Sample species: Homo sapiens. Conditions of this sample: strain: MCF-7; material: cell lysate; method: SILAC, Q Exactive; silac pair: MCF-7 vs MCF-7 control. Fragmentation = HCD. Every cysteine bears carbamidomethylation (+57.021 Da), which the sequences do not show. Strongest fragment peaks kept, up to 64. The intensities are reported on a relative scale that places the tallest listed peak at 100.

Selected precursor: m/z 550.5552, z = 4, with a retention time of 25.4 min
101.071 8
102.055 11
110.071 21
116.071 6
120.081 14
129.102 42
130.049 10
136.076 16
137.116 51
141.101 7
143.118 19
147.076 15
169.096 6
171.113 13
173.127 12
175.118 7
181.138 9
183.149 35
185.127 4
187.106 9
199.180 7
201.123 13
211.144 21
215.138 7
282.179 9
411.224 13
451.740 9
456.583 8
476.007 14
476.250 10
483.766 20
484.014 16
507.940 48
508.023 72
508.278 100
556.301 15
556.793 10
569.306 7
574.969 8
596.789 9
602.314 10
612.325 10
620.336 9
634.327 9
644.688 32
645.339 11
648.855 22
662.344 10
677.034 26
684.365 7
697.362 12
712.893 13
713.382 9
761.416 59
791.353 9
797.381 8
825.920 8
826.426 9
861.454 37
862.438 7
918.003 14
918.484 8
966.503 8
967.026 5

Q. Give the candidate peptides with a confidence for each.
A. VAPPLAEPGAGKGLRSEHREK
Estimated probability: 99%

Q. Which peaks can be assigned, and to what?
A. y4 at 569.306, y9 2+ at 556.301, y11 2+ at 648.855, y12 2+ at 684.365, y12 3+ at 456.583, y13 2+ at 712.893, y14 2+ at 761.416, y14 3+ at 507.940, y16 2+ at 861.454, y17 2+ at 918.003, y17 3+ at 612.325, y18 3+ at 644.688, y18 4+ at 483.766, y19 3+ at 677.034, b2 at 171.113, y1-H2O at 129.102, a2 at 143.118, PLA internal at 282.179, PLAE internal at 411.224, PPLAE internal at 508.278, immonium E at 102.055, immonium H at 110.071, y18 4+ isotope at 484.014